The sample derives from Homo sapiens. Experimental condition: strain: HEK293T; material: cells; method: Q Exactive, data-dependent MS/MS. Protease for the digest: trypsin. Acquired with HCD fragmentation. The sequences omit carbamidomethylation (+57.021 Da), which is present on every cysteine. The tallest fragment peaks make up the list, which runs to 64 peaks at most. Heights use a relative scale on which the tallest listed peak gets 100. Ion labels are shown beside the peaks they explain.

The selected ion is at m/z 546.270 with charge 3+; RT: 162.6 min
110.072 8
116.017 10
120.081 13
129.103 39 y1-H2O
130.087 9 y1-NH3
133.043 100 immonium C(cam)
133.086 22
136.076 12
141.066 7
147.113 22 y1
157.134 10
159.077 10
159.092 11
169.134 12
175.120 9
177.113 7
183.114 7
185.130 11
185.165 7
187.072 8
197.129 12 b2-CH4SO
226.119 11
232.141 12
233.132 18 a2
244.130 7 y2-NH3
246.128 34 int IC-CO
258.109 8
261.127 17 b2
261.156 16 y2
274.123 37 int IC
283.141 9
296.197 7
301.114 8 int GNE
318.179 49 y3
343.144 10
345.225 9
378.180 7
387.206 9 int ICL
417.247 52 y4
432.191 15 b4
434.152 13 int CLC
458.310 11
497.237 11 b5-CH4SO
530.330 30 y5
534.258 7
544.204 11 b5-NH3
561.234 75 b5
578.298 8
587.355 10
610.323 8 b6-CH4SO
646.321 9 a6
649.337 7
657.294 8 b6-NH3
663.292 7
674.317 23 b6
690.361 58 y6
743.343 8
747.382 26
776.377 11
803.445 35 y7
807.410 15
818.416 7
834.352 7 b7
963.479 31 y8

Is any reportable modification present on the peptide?
Yes. On the peptide: oxidation on M1.

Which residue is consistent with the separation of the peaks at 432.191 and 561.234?
For a gap of 129.043, the match is glutamate (E), with residue mass 129.043.

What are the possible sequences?
M[Oxidation]LGNEICLCIVGNK
ID confidence: very high, 99%
Another precursor seems to contribute: ADALYPVVSAASICAK (3+, m/z 545.95): 187.072 = b2; 258.109 = b3; 378.180 = y3; 534.258 = b5; 578.298 = y5; 649.337 = y6